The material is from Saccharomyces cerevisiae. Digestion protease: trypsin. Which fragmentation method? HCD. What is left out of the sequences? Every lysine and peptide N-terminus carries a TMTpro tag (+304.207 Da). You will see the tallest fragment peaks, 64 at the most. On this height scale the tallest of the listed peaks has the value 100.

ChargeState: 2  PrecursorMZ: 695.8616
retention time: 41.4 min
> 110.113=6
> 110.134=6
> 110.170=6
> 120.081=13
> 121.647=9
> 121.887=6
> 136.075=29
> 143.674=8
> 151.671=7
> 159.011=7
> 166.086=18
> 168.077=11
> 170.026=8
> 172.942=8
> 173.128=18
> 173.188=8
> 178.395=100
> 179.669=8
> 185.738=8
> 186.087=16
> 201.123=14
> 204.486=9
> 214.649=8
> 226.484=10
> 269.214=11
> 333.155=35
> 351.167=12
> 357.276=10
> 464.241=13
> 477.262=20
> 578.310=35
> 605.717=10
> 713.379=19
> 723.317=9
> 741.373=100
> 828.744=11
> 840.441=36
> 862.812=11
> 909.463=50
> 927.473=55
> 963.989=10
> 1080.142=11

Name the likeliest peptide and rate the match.
GDTYVSIQGF
Certainty: high

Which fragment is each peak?
741.373: b4
927.473: b6
909.463: b6-H2O
840.441: b5
333.155: y3-H2O
578.310: b3
136.075: immonium Y
477.262: b2
713.379: a4
166.086: y1
173.128: internal-SI-CO
186.087: internal-QG
201.123: internal-SI
120.081: immonium F
351.167: y3

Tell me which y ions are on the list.
y1 and y3.

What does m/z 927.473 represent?
The ion b6 gives the peak at m/z 927.473; it corresponds to the first 6 residues (GDTYVS), charge 1+.